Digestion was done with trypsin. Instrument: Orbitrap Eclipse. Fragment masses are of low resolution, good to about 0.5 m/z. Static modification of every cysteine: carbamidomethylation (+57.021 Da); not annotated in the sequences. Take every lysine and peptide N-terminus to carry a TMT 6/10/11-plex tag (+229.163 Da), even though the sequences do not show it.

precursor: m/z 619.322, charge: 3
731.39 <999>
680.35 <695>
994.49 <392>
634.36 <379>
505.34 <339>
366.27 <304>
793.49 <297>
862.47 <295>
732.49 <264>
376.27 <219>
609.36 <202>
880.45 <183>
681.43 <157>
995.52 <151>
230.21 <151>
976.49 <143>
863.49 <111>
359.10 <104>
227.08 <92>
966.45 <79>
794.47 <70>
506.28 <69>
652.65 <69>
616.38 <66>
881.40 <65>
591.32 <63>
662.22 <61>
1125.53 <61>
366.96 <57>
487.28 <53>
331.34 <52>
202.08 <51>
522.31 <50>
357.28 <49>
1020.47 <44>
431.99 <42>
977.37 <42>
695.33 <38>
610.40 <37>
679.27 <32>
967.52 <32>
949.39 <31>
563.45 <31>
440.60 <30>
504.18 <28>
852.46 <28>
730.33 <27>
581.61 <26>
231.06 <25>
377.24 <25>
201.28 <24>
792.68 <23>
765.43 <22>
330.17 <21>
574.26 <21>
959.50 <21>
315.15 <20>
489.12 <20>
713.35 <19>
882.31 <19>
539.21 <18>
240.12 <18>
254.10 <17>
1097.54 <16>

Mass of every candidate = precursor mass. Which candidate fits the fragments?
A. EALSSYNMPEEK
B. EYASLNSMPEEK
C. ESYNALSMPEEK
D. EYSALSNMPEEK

(D)
Matched b and y fragment ions: 13 for A, 14 for B, 13 for C and 17 for D.

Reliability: very high, 99%
Peak labels: 359.10 = b1, 366.27 = y4^2, 376.27 = y1, 377.24 = y1 13C, 487.28 = y2-H2O, 504.18 = b2-H2O, 505.34 = y2, 506.28 = y2 13C, 522.31 = b2, 563.45 = b8^2, 591.32 = b3-H2O, 609.36 = b3, 610.40 = b3 13C, 616.38 = y3-H2O, 634.36 = y3, 680.35 = b4, 681.43 = b4 13C, 731.39 = y4, 732.49 = y4 13C, 765.43 = a5, 793.49 = b5, 794.47 = b5 13C, 862.47 = y5, 863.49 = y5 13C, 880.45 = b6, 881.40 = b6 13C, 959.50 = y6-NH3, 976.49 = y6, 977.37 = y6 13C, 994.49 = b7, 995.52 = b7 13C, 1125.53 = b8